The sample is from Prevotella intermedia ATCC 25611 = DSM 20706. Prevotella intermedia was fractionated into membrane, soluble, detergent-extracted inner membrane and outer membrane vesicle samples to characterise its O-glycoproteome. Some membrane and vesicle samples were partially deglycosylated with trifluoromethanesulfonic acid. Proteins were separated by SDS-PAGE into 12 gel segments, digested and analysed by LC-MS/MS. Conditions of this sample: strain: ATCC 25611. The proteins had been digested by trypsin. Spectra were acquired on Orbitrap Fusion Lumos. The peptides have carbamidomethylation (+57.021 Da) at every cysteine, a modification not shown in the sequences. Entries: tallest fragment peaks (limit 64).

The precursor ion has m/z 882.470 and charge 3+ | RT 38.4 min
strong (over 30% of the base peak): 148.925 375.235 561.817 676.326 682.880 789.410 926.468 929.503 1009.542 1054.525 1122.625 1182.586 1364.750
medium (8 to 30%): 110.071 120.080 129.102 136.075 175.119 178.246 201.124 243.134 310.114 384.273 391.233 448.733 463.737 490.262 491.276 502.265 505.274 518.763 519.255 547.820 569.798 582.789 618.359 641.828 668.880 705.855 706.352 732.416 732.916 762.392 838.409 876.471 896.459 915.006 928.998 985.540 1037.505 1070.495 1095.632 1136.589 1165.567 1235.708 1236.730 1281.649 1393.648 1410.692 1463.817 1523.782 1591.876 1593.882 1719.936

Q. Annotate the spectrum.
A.
| m/z | ion |
|---|---|
| 175.119 | y1 +R |
| 375.235 | y3 +TV |
| 490.262 | y4 +D |
| 676.326 | y6 +GE |
| 789.410 | y7 +I |
| 926.468 | y8 +H |
| 463.737 | y8^2 |
| 1054.525 | y9 +Q |
| 1182.586 | y10 +Q |
| 1281.649 | y11 +V |
| 1410.692 | y12 +E |
| 705.855 | y12^2 |
| 1523.782 | y13 +I |
| 762.392 | y13^2 |
| 384.273 | b3 +VKR |
| 896.459 | b8 |
| 448.733 | b8^2 |
| 1009.542 | b9 +L |
| 505.274 | b9^2 |
| 1122.625 | b10 +I |
| 561.817 | b10^2 |
| 1235.708 | b11 +I |
| 618.359 | b11^2 |
| 1364.750 | b12 +E |
| 682.880 | b12^2 |
| 1463.817 | b13 +V |
| 732.416 | b13^2 |
| 1591.876 | b14 +Q |
| 1719.936 | b15 +Q |
| 928.998 | b16^2 +H |
| 985.540 | b17^2 +I |
| 1037.505 | y9-NH3 |
| 518.763 | y9-H2O^2 |
| 519.255 | y9-NH3^2 |
| 1165.567 | y10-NH3 |
| 582.789 | y10-H2O^2 |
| 876.471 | prec-H2O^3 |
| 201.124 | int TV |
| 243.134 | int IE |
| 110.071 | imm. H |
| 706.352 | y12^2 iso1 |
| 732.916 | b13^2 iso1 |
| 929.503 | b16^2 iso1 |

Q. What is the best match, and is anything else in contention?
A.
#1 VKRPNGEDLIIEVQQHIGEDTVR | almost certain, 99%

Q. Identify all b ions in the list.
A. b3, b8, b9, b10, b11, b12, b13, b14, b15, b16 and b17.

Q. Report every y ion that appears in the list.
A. y1, y3, y4, y6, y7, y8, y9, y10, y11, y12 and y13.

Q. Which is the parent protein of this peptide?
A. ATP synthase subunit beta (atpD, A0A0H5B424), residues 40 to 62.

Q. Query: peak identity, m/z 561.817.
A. For m/z 561.817, the assignment is b10^2: the first 10 residues (VKRPNGEDLI), charge 2+.